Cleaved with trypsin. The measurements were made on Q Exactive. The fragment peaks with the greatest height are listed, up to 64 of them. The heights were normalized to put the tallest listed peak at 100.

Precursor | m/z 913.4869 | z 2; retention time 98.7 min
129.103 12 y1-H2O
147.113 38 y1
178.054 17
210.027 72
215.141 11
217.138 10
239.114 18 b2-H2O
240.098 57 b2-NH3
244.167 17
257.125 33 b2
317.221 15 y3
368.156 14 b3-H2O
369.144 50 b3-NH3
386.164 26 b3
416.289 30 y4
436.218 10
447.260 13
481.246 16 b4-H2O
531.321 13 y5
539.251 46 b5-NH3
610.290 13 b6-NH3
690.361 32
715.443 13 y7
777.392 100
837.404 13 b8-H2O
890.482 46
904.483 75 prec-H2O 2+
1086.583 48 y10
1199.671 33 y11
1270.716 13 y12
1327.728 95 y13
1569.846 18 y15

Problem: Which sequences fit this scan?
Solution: QQEIGALDQQLADVAVK (0.99)

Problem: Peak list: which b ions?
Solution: b2 and b3.